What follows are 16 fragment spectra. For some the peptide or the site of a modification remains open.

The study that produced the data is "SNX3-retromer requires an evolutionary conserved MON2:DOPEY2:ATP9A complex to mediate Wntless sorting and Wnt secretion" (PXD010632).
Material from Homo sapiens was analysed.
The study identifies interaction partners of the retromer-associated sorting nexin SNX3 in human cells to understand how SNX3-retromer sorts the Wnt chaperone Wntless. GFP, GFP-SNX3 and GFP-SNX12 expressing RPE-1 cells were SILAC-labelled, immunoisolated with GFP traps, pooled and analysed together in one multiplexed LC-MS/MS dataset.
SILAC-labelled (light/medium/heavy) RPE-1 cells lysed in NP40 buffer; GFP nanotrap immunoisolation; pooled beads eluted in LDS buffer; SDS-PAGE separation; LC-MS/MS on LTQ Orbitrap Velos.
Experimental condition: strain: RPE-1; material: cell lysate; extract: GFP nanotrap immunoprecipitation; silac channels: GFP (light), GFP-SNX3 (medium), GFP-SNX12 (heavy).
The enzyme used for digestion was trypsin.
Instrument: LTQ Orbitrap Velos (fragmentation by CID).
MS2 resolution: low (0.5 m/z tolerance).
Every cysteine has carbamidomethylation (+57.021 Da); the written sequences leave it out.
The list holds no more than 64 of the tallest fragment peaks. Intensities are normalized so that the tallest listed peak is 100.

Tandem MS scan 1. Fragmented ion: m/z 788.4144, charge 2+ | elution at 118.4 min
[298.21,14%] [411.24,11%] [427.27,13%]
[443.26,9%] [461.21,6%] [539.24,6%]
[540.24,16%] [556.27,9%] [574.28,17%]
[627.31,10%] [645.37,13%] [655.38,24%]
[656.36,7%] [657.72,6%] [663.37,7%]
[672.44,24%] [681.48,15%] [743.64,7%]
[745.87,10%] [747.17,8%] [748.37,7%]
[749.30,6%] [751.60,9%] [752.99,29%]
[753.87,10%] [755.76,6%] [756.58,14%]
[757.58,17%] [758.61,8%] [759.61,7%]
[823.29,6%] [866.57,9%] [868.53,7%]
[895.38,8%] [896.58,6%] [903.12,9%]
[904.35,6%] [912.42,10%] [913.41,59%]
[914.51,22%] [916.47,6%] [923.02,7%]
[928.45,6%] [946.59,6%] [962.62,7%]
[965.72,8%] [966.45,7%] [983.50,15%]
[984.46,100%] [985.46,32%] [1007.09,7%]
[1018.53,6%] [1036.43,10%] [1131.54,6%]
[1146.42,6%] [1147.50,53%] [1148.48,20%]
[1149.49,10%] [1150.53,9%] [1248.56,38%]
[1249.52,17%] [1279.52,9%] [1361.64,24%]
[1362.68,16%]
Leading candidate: TILTYAEEDLELR[Label:13C(6)15N(4)]
P(correct): 0.99
Elemental formula: C63[13C]6H112N12[15N]4O25
Neutral mass: 1574.814 Da
Order not fixed by the main ion series: T1-I2, L12-R13
Peak labels:
mz,ion
298.21,y2
411.24,b4-H2O
427.27,y3
540.24,y4
574.28,b5-H2O
645.37,b6-H2O
655.38,y5
656.36,y5 iso1
663.37,b6
672.44,y11-H2O(2+)
681.48,y11(2+)
895.38,y7-H2O
913.41,y7
914.51,y7 iso1
966.45,y8-H2O
984.46,y8
985.46,y8 iso1
1018.53,b9-H2O
1036.43,b9
1131.54,b10-H2O
1147.50,y9
1148.48,y9 iso1
1248.56,y10
1249.52,y10 iso1
1361.64,y11
1362.68,y11 iso1

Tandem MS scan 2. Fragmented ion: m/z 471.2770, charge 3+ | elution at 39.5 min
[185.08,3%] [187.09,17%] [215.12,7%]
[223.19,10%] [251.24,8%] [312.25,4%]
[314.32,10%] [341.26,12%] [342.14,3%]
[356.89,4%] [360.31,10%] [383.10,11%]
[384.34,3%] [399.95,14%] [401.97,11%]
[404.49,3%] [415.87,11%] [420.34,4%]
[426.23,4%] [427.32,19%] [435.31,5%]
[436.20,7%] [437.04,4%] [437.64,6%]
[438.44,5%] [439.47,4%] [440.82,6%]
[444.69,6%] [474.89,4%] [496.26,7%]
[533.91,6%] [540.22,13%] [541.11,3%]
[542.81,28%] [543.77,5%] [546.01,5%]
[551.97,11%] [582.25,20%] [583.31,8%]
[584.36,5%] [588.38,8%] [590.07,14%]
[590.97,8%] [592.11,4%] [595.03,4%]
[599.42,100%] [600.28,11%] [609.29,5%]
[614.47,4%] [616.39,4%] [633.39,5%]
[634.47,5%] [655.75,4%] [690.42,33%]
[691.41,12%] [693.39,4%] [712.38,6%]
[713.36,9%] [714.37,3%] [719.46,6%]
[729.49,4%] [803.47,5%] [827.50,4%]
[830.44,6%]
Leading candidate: TLLK[Label:13C(6)15N(2)]NDHIQVGR[Label:13C(6)15N(4)]
P(correct): 0.99
Elemental formula: C48[13C]12H104N14[15N]6O18
Neutral mass: 1410.809 Da
Order not fixed by the main ion series: T1-L2, N5-D6, I8-Q9, V10-G11
Peak labels:
mz,ion
185.08,y1
187.09,a2
215.12,b2
341.26,y3
360.31,y6(2+)
399.95,y10(3+)
415.87,b7(2+)
474.89,y8(2+)
542.81,y9(2+)
582.25,y5
583.31,y5 iso1
599.42,y10(2+)
693.39,b6
719.46,y6
830.44,b7

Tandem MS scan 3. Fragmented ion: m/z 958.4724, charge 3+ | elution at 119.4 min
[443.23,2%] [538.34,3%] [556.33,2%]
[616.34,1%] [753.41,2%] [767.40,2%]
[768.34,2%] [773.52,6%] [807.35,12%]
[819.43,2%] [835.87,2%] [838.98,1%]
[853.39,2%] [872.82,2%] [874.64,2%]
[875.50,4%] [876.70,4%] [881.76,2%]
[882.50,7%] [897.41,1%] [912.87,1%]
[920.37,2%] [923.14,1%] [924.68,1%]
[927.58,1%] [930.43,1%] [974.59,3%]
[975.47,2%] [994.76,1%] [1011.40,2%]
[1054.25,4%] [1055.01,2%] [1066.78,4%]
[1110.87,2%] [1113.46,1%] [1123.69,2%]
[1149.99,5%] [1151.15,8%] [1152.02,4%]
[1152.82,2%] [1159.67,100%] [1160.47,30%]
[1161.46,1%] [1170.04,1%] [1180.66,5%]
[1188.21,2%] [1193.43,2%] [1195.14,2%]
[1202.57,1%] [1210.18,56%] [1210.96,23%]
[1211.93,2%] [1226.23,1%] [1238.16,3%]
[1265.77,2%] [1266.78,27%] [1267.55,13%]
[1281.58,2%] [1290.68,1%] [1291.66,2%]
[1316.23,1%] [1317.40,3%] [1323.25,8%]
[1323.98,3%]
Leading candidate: EVIITPNSAWGGEGSLGCGIGYGYLHR[Label:13C(6)15N(4)]
P(correct): 0.90
Elemental formula: C121[13C]6H191N31[15N]4O39S
Neutral mass: 2872.395 Da
Order not fixed by the main ion series: E1-V2, P6-N7, S8-I20, G21-R27
Peak labels:
mz,ion
538.34,b5-H2O
773.52,y22(3+)
807.35,y23(3+)
875.50,y7
1054.25,y20(2+)
1159.67,y22(2+)
1210.18,y23(2+)
1266.78,y24(2+)
1323.25,y25(2+)

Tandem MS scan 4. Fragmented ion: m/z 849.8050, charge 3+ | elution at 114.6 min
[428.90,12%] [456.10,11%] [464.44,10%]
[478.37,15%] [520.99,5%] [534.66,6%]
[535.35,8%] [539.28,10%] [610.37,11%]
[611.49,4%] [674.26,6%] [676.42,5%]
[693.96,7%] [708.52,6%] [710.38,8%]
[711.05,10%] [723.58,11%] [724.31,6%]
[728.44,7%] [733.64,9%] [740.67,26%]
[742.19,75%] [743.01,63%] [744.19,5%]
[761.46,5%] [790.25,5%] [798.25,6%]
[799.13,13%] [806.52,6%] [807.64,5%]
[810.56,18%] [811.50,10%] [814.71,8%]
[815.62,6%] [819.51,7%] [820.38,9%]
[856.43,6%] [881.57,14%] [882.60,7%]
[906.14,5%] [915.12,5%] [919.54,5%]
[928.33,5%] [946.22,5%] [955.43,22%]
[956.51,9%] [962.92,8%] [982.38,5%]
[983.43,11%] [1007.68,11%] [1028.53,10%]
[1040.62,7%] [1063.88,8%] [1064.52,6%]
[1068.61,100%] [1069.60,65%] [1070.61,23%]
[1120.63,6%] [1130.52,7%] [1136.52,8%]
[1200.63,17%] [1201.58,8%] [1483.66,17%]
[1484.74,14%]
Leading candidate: IGLIHGHQVIPWGDM[Oxidation]ASLALLQR[Label:13C(6)]
P(correct): 0.90
Elemental formula: C109[13C]6H185N33O30S
Neutral mass: 2546.393 Da
Order not fixed by the main ion series: I1-H7, P11-W12, G13-A16, L18-A19, L21-R23
Peak labels:
mz,ion
428.90,b8(2+)
478.37,b9(2+)
535.35,y4
610.37,b17(3+)
676.42,b12(2+)
710.38,b7-H2O
728.44,b7
740.67,y13(2+)
806.52,y7
856.43,b8
906.14,b17-H2O(2+)
915.12,b17(2+)
955.43,b9
956.51,b9 iso1
1040.62,a10
1063.88,b20(2+)
1068.61,b10
1069.60,b10 iso1

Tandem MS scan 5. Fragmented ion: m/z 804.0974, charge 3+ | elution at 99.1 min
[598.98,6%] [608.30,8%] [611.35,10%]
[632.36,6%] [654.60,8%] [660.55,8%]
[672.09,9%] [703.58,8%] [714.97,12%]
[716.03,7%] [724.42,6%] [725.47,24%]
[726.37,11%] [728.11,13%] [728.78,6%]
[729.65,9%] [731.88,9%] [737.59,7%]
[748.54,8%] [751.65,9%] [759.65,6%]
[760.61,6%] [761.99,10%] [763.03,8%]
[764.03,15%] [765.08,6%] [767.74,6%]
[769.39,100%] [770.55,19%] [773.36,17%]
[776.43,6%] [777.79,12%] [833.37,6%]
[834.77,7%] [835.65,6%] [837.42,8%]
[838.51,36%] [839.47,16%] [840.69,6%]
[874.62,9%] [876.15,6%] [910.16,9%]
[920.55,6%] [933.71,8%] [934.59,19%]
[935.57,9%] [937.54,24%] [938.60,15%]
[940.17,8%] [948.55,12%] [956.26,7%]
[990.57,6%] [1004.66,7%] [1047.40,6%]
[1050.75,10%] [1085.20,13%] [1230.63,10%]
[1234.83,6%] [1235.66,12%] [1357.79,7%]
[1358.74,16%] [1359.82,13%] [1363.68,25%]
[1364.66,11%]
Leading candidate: QLEETQHDK[Label:13C(6)15N(2)]DQLVLNIEALR[Label:13C(6)15N(4)]
P(correct): 0.99
Elemental formula: C90[13C]12H170N24[15N]6O36
Neutral mass: 2409.270 Da
Order not fixed by the main ion series: Q1-L2, T5-Q11, I16-R20
Peak labels:
mz,ion
611.35,y5
725.47,y6
726.37,y6 iso1
737.59,b12(2+)
764.03,y13-H2O(2+)
838.51,y7
839.47,y7 iso1
920.55,y8-NH3
937.54,y8
938.60,y8 iso1
956.26,y16(2+)
1050.75,y9
1085.20,y18(2+)

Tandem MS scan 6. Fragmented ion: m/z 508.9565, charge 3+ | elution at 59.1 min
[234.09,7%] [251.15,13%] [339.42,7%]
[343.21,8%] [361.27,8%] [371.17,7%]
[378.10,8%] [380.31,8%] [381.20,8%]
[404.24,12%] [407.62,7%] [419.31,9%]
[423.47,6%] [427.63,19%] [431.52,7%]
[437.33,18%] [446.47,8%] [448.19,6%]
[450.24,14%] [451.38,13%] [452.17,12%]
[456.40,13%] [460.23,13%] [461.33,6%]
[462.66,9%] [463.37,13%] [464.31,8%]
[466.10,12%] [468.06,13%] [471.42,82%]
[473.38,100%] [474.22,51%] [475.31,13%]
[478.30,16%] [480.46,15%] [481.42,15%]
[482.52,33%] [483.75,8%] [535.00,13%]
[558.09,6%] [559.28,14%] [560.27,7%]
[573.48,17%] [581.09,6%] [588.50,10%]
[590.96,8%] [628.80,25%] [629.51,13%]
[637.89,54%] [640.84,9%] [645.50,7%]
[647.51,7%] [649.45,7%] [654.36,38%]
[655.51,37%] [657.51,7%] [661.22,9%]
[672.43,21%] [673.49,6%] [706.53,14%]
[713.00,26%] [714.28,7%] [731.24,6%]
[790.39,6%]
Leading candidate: LHELNQK[Label:13C(6)15N(2)]WEALK[Label:13C(6)15N(2)]
P(correct): 0.99
Elemental formula: C57[13C]12H109N15[15N]4O19
Neutral mass: 1523.848 Da
Order not fixed by the main ion series: L4-N5, W8-K12
Peak labels:
mz,ion
251.15,b2
380.31,b3
450.24,y4-H2O
460.23,y7(2+)
471.42,y11(3+)
573.48,y9(2+)
637.89,y10(2+)
654.36,y5
706.53,y11(2+)
790.39,y6

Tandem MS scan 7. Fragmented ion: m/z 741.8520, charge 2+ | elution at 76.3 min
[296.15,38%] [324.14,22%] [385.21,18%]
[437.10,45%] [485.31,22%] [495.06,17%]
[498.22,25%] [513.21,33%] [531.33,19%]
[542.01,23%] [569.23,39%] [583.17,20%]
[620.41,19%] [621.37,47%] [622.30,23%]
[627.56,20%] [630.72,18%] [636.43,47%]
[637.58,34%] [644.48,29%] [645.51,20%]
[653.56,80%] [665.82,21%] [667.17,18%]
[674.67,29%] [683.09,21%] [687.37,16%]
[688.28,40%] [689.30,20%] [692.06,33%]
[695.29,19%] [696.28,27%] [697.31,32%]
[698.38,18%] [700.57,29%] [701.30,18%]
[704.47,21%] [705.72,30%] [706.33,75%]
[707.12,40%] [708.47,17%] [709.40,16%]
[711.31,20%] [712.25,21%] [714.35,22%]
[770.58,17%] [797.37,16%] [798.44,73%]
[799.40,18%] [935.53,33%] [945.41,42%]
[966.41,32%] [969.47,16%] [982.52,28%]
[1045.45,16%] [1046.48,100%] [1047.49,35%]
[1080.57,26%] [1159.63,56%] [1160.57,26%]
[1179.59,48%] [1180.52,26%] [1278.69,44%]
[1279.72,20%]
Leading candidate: CYLTM[Oxidation]TQALEAR[Label:13C(6)15N(4)]
P(correct): 0.99
Elemental formula: C55[13C]6H101N13[15N]4O21S2
Neutral mass: 1481.689 Da
Order not fixed by the main ion series: C1-Y2, E10-R12
Peak labels:
mz,ion
296.15,a2
324.14,b2
385.21,y3
437.10,b3
498.22,y4
569.23,y5
667.17,b5-H2O
697.31,y6
698.38,y6 iso1
798.44,y7
799.40,y7 iso1
945.41,y8
1046.48,y9
1047.49,y9 iso1
1159.63,y10
1160.57,y10 iso1

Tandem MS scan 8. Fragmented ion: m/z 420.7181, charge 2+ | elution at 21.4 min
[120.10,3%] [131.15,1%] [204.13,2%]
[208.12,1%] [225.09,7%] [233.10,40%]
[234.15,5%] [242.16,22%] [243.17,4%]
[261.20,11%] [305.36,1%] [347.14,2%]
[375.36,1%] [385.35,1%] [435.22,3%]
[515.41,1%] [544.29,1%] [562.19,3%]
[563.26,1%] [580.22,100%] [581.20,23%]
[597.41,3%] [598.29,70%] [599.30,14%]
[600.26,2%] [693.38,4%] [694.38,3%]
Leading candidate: MEVPAAGR[Label:13C(6)15N(4)]
P(correct): 0.20
Lower-ranked matches: VCSSFLK - 0.10
Neutral mass: 839.422 Da
Peak labels for the first candidate:
mz,ion
225.09,y2-NH3
233.10,a2
242.16,y2
261.20,b2
580.22,y6

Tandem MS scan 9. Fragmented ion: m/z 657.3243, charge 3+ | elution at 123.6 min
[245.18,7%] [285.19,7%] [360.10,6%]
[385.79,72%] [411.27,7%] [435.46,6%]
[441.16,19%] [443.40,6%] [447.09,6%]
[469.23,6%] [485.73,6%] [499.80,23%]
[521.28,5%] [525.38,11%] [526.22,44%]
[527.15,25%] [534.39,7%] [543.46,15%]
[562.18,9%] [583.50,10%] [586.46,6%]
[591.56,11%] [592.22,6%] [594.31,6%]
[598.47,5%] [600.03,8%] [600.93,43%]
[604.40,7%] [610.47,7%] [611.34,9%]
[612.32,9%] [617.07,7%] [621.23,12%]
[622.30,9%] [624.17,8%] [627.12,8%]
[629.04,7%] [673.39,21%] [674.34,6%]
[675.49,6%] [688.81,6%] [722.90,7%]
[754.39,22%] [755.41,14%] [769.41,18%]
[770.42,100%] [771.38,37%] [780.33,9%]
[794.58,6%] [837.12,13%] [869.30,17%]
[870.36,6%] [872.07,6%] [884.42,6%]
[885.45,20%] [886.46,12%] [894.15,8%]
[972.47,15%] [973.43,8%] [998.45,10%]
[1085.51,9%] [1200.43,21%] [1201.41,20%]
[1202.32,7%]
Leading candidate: FHQLLDDESDPFDILR[Label:13C(6)15N(4)]
P(correct): 0.99
Elemental formula: C82[13C]6H130N18[15N]4O29
Neutral mass: 1968.951 Da
Order not fixed by the main ion series: F1-H2, Q3-D6, F12-D13, L15-R16
Peak labels:
mz,ion
285.19,b2
385.79,y6(2+)
411.27,y3
443.40,y7(2+)
499.80,b8(2+)
526.22,b4 or y4
543.46,b9(2+)
600.93,b10(2+)
611.34,a5
621.23,b5-H2O
673.39,y5
674.34,y5 iso1
754.39,b6
770.42,y6
771.38,y6 iso1
780.33,b13(2+)
837.12,b14(2+)
869.30,b7
870.36,b7 iso1
884.42,b15-H2O(2+)
885.45,y7
886.46,y7 iso1
972.47,y8
973.43,y8 iso1
998.45,b8
1085.51,b9
1200.43,b10
1201.41,b10 iso1

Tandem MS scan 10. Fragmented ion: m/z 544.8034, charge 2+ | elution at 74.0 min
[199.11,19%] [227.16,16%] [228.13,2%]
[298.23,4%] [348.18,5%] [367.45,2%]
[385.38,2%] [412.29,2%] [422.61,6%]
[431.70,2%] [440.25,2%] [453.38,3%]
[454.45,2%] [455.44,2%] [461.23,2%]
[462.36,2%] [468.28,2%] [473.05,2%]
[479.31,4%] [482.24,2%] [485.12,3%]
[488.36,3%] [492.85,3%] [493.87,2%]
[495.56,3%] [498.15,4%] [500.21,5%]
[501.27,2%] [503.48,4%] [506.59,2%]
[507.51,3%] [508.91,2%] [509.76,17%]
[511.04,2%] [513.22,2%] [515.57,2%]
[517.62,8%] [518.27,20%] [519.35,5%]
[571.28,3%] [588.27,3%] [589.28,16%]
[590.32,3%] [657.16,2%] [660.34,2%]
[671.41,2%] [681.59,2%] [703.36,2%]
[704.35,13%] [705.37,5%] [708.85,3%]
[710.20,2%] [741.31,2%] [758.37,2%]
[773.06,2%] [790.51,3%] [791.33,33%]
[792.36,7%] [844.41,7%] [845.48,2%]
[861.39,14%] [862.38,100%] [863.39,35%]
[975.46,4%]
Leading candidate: LLASDAGLYR[Label:13C(6)15N(4)]
P(correct): 0.99
Elemental formula: C42[13C]6H79N9[15N]4O15
Neutral mass: 1087.592 Da
Order not fixed by the main ion series: Y9-R10
Peak labels:
mz,ion
199.11,a2
227.16,b2
298.23,b3
348.18,y2
431.70,y8(2+)
461.23,y3
482.24,b5-H2O
500.21,b5
518.27,y4
519.35,y4 iso1
571.28,b6
589.28,y5
590.32,y5 iso1
704.35,y6
705.37,y6 iso1
741.31,b8
791.33,y7
792.36,y7 iso1
844.41,y8-H2O
862.38,y8
863.39,y8 iso1
975.46,y9

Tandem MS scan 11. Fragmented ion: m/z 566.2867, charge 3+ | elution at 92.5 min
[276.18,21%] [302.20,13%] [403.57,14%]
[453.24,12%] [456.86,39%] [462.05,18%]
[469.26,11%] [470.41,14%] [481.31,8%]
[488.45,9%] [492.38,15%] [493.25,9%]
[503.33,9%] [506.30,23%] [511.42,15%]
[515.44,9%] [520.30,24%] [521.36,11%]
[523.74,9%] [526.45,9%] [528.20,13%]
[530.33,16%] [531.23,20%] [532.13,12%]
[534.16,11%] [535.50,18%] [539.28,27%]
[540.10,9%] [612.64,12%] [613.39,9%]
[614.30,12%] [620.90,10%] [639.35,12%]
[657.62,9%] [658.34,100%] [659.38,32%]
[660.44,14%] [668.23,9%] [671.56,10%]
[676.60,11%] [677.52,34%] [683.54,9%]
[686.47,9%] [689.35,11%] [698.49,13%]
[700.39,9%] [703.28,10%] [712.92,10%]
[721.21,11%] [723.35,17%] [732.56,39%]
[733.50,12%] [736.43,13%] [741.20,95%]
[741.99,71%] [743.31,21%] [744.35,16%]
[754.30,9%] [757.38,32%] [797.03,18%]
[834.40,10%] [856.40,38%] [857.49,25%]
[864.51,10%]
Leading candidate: SQQER[Label:13C(6)15N(4)]DWVLNEFK[Label:13C(6)15N(2)]
P(correct): 0.99
Elemental formula: C62[13C]12H111N15[15N]6O24
Neutral mass: 1695.838 Da
Order not fixed by the main ion series: S1-Q2, E4-R5, L9-E11, F12-K13
Peak labels:
mz,ion
302.20,y2
520.30,b8(2+)
639.35,b5
658.34,y5
659.38,y5 iso1
677.52,y10(2+)
698.49,b11(2+)
741.20,y11(2+)
754.30,b6
757.38,y6

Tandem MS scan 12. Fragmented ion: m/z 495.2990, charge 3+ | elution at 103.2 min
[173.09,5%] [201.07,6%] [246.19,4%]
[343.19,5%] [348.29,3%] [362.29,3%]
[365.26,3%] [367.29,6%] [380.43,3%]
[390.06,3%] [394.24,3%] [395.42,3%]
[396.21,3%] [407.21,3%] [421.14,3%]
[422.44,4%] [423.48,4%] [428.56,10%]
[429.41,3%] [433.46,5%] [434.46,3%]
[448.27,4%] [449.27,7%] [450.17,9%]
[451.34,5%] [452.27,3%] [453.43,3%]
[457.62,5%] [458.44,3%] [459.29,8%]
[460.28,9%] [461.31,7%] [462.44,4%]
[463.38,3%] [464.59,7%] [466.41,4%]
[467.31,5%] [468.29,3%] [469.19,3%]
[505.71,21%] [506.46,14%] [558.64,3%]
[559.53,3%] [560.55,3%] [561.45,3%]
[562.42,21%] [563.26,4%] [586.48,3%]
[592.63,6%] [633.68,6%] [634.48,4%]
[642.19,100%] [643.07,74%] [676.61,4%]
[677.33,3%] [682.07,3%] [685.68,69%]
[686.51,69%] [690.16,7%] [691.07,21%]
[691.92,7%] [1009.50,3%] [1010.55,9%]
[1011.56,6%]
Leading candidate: LSCLPAFK[Label:2H(4)]DLIAK[Label:2H(4)]
P(correct): 0.99
Elemental formula: C68H106[2H]8N16O18S
Neutral mass: 1482.875 Da
Order not fixed by the main ion series: P5-F7, K8-K13
Peak labels:
mz,ion
173.09,a2
201.07,b2
348.29,y6(2+)
428.56,y11(3+)
505.71,y9(2+)
562.42,y10(2+)
642.19,b6 or y11(2+)
685.68,y12(2+)
1010.55,y9
1011.56,y9 iso1

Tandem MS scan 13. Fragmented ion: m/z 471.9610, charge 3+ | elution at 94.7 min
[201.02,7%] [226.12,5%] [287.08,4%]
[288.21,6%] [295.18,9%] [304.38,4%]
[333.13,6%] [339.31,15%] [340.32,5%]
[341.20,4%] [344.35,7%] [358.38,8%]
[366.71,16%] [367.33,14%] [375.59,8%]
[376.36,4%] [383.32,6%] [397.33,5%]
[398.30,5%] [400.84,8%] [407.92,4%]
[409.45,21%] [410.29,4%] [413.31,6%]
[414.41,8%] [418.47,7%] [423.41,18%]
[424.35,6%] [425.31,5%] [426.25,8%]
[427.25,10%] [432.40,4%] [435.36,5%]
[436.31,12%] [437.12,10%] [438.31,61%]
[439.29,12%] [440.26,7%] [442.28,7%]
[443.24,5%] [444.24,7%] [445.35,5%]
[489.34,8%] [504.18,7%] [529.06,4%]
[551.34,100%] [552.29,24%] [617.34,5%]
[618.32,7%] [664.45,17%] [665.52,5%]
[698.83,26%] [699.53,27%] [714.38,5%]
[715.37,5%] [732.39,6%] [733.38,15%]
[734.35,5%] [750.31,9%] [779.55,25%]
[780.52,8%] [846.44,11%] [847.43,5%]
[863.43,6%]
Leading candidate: QK[Label:13C(6)15N(2)]QLEDILVLAK[Label:13C(6)15N(2)]
P(correct): 0.99
Elemental formula: C51[13C]12H112N12[15N]4O19
Neutral mass: 1412.861 Da
Order not fixed by the main ion series: Q1-E5, A11-K12
Peak labels:
mz,ion
226.12,y2
339.31,y3
366.71,b6-H2O(2+)
423.41,b7-H2O(2+) or y11-H2O(3+)
432.40,b7(2+)
438.31,y4
439.29,y4 iso1
551.34,y5
552.29,y5 iso1
617.34,b5-H2O
618.32,b5-NH3
664.45,y6
665.52,y6 iso1
732.39,b6-H2O
733.38,b6-NH3
734.35,b6-NH3 iso1
750.31,b6
779.55,y7
780.52,y7 iso1
846.44,b7-NH3
847.43,b7-NH3 iso1
863.43,b7

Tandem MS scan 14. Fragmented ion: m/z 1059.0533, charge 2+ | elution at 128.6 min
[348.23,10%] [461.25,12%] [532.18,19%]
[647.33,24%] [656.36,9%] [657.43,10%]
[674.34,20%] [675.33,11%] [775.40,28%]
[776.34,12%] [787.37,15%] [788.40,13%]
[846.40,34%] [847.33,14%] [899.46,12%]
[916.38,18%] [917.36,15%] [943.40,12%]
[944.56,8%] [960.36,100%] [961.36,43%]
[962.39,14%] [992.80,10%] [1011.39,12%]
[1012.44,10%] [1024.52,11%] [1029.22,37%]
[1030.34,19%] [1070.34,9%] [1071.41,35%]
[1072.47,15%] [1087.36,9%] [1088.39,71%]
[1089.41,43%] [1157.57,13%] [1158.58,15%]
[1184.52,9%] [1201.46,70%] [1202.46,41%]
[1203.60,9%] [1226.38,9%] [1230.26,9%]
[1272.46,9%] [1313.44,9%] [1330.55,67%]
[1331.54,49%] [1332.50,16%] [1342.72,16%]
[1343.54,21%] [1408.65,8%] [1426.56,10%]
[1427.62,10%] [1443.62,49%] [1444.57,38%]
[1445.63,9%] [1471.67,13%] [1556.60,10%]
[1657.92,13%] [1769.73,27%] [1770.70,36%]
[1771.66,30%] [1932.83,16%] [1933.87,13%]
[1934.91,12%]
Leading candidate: AVFDQIIELQNAQDAIYR[Label:13C(6)15N(4)]
P(correct): 0.99
Elemental formula: C88[13C]6H147N21[15N]4O30
Neutral mass: 2116.092 Da
Order not fixed by the main ion series: A1-Q5
Peak labels:
mz,ion
348.23,y2
461.25,y3
532.18,y4
647.33,y5
656.36,b6-H2O
674.34,b6
675.33,b6 iso1
775.40,y6
776.34,y6 iso1
787.37,b7
846.40,y7
847.33,y7 iso1
899.46,b8-NH3
916.38,b8
943.40,y8-NH3
944.56,y8-NH3 iso1
960.36,y8
961.36,y8 iso1
1011.39,b9-H2O
1029.22,b9
1030.34,b9 iso1
1070.34,y9-H2O
1071.41,y9-NH3
1072.47,y9-NH3 iso1
1088.39,y9
1089.41,y9 iso1
1157.57,b10
1184.52,y10-NH3
1201.46,y10
1202.46,y10 iso1
1313.44,y11-NH3
1330.55,y11
1331.54,y11 iso1
1342.72,b12
1426.56,y12-NH3
1427.62,y12-NH3 iso1
1443.62,y12
1444.57,y12 iso1
1556.60,y13
1769.73,b16
1770.70,b16 iso1
1932.83,b17
1933.87,b17 iso1

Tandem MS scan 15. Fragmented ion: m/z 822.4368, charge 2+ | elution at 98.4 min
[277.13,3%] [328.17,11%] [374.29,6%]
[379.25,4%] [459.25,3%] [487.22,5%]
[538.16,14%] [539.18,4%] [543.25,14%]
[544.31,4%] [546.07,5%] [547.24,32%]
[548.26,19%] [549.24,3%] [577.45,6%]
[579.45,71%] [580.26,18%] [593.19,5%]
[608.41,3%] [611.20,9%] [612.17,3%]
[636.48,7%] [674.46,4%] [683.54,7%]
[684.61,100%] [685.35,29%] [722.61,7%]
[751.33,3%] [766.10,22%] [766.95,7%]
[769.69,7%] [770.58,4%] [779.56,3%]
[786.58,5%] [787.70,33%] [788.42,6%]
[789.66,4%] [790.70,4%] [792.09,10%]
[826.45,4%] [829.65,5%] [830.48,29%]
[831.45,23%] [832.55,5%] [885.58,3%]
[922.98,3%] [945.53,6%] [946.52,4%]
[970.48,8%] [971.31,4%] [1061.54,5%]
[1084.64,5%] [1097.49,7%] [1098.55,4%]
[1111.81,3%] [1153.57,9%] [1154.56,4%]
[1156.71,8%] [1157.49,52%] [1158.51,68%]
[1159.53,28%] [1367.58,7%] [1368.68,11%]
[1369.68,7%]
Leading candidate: IYPLPDDPSVPAPPR[Label:13C(6)15N(4)]
P(correct): 0.99
Elemental formula: C70[13C]6H116N14[15N]4O22
Neutral mass: 1642.859 Da
Order not fixed by the main ion series: P5-D6, P8-V10, P11-A12, P13-R15
Peak labels:
mz,ion
277.13,b2
374.29,b3
379.25,y3
459.25,a4
487.22,b4
547.24,y5
579.45,y11(2+)
684.61,y13(2+)
766.10,y14(2+)
830.48,y8
945.53,y9
946.52,y9 iso1
970.48,a9
1097.49,b10
1098.55,b10 iso1
1157.49,y11
1367.58,y13

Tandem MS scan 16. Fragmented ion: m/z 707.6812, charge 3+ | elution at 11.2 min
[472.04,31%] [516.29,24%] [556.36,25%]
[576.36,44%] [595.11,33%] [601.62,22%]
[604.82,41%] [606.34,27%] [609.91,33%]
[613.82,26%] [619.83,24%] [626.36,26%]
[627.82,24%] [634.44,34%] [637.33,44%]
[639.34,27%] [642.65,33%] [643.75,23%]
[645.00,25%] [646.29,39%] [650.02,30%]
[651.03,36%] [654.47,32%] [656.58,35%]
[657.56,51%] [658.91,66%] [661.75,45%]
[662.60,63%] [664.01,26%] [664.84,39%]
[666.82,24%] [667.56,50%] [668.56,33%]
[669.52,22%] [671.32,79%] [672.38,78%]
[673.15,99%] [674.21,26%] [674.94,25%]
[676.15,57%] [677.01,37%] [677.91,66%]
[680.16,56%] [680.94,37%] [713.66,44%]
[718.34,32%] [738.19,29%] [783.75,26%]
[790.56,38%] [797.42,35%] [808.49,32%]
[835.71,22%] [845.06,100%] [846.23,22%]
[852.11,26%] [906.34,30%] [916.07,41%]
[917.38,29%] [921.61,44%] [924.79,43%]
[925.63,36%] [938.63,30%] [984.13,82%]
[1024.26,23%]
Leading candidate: K[Label:13C(6)15N(2)]K[Label:13C(6)15N(2)]CPSTHSEELHDCIQK[Label:13C(6)15N(2)]
P(correct): 0.99
Elemental formula: C68[13C]18H141N21[15N]6O30S2
Neutral mass: 2120.022 Da
Order not fixed by the main ion series: P4-T6, H7-S8, C14-I15
Peak labels:
mz,ion
472.04,b8(2+)
556.36,y4
613.82,b15(3+)
657.56,b11(2+)
671.32,y5
718.34,b6
783.75,b13(2+)
808.49,y6
845.06,y14(2+)
921.61,y7
924.79,y15(2+)
984.13,b16(2+)